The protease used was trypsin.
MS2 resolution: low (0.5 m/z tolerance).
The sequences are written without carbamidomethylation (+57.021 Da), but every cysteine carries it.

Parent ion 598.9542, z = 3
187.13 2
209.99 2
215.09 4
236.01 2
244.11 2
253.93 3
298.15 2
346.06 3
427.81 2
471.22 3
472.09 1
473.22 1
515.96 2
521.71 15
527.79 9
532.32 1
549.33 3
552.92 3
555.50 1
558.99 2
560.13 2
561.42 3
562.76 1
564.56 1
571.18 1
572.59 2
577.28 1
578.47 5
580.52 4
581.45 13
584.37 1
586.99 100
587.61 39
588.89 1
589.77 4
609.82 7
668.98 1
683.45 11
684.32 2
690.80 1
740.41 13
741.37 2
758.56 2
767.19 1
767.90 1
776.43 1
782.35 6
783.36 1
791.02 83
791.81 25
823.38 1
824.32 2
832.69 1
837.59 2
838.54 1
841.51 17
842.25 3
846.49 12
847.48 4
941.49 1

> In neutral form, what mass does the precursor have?
1793.841 Da, the result of (m/z minus 1.00728) times 3.

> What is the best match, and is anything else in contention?
LTTNFNYSNMHEVPK
Conf.: 0.99
Next best: none close

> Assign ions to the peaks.
244.11 → y2
740.41 → y6
552.92 → y9++
609.82 → y10++
683.45 → y11++
791.02 → y13++
527.79 → y13+++
841.51 → y14++
561.42 → y14+++
215.09 → b2
521.71 → y13-H2O+++
549.33 → a5
741.37 → y6 13C

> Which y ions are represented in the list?
y2, y6, y9, y10, y11, y13 and y14.

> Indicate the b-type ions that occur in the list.
b2.

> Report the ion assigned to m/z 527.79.
Ion: y13+++. m/z: 527.79. Corresponds to the last 13 residues (TNFNYSNMHEVPK), charge 3+.